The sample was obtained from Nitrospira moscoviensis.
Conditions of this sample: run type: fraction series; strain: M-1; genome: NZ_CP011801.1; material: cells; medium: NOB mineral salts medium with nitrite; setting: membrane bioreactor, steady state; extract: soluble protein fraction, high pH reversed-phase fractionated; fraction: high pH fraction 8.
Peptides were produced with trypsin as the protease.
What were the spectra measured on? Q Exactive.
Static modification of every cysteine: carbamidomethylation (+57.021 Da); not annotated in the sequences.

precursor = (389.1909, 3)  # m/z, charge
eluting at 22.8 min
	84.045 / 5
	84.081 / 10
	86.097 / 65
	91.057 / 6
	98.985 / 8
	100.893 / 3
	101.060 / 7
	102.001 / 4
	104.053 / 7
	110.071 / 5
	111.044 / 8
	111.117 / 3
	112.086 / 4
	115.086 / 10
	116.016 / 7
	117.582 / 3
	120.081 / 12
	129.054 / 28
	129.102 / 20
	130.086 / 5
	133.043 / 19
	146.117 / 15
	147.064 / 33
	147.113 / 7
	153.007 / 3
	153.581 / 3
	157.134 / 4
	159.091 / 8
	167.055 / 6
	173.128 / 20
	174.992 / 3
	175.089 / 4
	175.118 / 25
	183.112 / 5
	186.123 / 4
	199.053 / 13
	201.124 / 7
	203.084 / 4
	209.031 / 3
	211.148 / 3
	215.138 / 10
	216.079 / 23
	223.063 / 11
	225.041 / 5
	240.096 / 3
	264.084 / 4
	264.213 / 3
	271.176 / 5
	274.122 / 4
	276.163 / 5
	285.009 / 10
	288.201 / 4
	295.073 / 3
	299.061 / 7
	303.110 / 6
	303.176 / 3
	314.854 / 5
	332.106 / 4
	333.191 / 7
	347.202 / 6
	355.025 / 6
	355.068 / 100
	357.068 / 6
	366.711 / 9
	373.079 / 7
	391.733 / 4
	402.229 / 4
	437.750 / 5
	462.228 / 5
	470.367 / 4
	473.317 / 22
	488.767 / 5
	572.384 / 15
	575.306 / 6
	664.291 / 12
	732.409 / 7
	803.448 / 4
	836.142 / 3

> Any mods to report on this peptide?
No.

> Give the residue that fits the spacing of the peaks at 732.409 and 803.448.
The interval measures 71.039 and matches alanine (A), residue mass 71.037.

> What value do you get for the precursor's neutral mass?
1164.551 Da, from (m/z − 1.00728) × 3.

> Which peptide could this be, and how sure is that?
- CMAACVGKIR, probability 0.99

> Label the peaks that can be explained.
175.118 [y1], 288.201 [y2], 473.317 [y4], 572.384 [y5], 732.409 [y6], 366.711 [y6^2], 803.448 [y7], 402.229 [y7^2], 437.750 [y8^2], 271.176 [y2-NH3], 133.043 [a1], 264.084 [a2], 274.122 [internal-MAA], 303.110 [internal-AAC], 84.081 [immonium K-NH3], 86.097 [immonium L/I], 104.053 [immonium M], 112.086 [immonium R-NH3]

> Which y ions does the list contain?
y1, y2, y4, y5, y6, y7 and y8.

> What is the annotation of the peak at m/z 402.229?
m/z 402.229, ion y7^2, the last 7 residues (ACVGKIR), charge 2+.